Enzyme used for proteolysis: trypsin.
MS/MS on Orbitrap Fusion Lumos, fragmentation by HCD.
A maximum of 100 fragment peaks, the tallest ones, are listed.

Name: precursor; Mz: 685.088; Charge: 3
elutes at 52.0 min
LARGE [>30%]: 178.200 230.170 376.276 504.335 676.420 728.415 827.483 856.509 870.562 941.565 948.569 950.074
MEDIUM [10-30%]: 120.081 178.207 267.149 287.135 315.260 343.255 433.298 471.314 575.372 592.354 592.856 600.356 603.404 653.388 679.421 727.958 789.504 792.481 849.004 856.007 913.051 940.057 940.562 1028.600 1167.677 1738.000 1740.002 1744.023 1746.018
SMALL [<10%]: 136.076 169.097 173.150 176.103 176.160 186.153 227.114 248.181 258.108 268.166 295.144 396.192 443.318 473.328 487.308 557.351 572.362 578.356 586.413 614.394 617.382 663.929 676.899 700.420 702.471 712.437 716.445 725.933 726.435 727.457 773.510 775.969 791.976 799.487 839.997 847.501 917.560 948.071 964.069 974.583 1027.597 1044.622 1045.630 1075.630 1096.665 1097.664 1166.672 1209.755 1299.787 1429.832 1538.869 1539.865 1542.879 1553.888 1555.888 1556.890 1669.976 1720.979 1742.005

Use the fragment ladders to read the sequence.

Taking the precursor at m/z 685.088 with its charge of 3+, we get a neutral mass of 2052.242 Da.

y series, C-terminal end first, starting from the mass of water plus a proton (19.018):
y1 376.276: +357.258 = K(+229.16)
y2 504.335: +128.059 = Q
y3 603.404: +99.069 = V
y4 702.471: +99.067 = V
y5 773.510: +71.039 = A
y6 870.562: +97.052 = P
From the last y ion to the whole peptide (MH+): 1182.69 = residues left unassigned

We read the b series from the N-terminus, starting from a proton (1.007):
b1 343.255: +342.248 = L/I with the terminal +229.16
b2 471.314: +128.059 = Q
b3 600.356: +129.042 = E
b4 728.415: +128.059 = Q
b5 827.483: +99.068 = V
b6 940.562: +113.079 = L/I
b7 1027.597: +87.035 = S

The complement of y 870.562 lies 156.10 from b 1027.597: R

We match the spectrum to (+229.16)-LQEQVLSRPAVVQK(+229.16), calculated mass 2052.246 Da. The masses do not tell L from I, so that choice is not read from the ladders.

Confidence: 99%
Explained peaks: 230.170 -> intact tag; 504.335 -> y2; 870.562 -> y6; 376.276 -> y1; 728.415 -> b4; 827.483 -> b5; 940.562 -> b6; 603.404 -> y3; 343.255 -> b1; 600.356 -> b3; 471.314 -> b2; 315.260 -> a1; 679.421 -> precursor-17^3; 856.007 -> y13^2; 592.354 -> b8^2; 702.471 -> y4; 268.166 -> int PAV; 727.457 -> y11^2; 1027.597 -> b7; 572.362 -> a3; 1097.664 -> y8-17+i; 773.510 -> y5; 726.435 -> b11^2+i; 1166.672 -> b8-17; 847.501 -> y13-17^2; 799.487 -> a5; 1096.665 -> y8-17; 791.976 -> y12^2; 700.420 -> a4; 725.933 -> b11^2; 557.351 -> y8^2; 487.308 -> y2-17; 443.318 -> a2; 1209.755 -> y9-17